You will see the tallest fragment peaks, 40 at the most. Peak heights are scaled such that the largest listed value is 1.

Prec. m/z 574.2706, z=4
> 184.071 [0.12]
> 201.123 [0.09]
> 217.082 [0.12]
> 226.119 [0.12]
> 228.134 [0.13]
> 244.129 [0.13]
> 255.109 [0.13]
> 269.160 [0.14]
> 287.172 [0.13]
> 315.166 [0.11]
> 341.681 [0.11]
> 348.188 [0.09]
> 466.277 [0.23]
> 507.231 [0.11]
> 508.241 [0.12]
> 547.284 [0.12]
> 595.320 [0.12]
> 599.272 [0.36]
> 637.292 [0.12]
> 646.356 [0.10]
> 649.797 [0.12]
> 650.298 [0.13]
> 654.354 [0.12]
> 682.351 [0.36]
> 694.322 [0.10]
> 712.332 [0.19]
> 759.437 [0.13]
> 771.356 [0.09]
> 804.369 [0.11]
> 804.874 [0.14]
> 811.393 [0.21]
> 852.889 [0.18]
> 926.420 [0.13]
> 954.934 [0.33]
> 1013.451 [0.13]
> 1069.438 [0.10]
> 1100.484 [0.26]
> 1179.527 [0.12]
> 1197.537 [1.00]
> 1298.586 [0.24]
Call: AGSGIGFYDKTPSSDESEYRK
ID confidence: 99%
Modifications: none
Share of listed intensity explained: 72%
Bond coverage: 12 of 20
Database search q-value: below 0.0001
Organism: Chlorobaculum tepidum
Precursor neutral mass: 2293.053 Da
Residues whose order the peaks leave open: A1-I5, G6-F7, D9-K10, Y19-K21
What each peak is: 217.082: int ES, 228.134: int GIG, 244.129: int DK, 255.109: b4-18, 315.166: int GSGI, 341.681: y5^2, 466.277: y3, 507.231: y8^2, 508.241: int YDKT, 595.320: y4, 599.272: y10^2, 649.797: y11^2, 650.298: y11^2 iso1, 682.351: y5, 771.356: y13^2, 811.393: y6, 852.889: y14^2, 926.420: y7, 954.934: y16^2, 1013.451: y8, 1100.484: y9, 1179.527: y10-18, 1197.537: y10, 1298.586: y11

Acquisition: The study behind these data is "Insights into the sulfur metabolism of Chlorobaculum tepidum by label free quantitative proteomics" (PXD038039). Source species: Chlorobaculum tepidum TLS. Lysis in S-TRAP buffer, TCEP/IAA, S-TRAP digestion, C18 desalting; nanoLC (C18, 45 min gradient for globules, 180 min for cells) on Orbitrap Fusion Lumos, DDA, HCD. Recorded for this sample: material: whole cell lysate; time: 20 hours post incubation. Peptides were produced with trypsin as the protease. Fragmented using HCD.